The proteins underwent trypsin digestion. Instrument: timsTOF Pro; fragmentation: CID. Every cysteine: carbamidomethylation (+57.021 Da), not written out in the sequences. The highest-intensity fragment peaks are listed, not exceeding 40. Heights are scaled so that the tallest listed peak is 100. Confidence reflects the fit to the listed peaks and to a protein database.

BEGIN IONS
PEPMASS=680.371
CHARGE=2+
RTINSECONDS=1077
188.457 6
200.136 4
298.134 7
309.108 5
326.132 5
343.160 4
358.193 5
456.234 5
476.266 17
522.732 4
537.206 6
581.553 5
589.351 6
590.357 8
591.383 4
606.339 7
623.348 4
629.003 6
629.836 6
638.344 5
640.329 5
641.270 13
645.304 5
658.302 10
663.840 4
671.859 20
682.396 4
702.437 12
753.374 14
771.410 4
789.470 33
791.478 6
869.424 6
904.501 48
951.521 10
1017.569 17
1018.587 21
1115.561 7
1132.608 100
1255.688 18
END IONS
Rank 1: NIDSDITEIVLK
Match confidence: 0.90
Alternatives: none found
Modified residues: none | Molecular formula: C59H102N14O22 | Matched intensity: 40% | Bond coverage: 4 of 11 | Order not fixed by the main ion series: S4-I6, T7-K12
Assigned peaks:
200.136: a2
326.132: b3-17
343.160: b3
623.348: y11^2
641.270: b6-17
658.302: b6
671.859: precursor-17^2
702.437: y6
1017.569: y9
1132.608: y10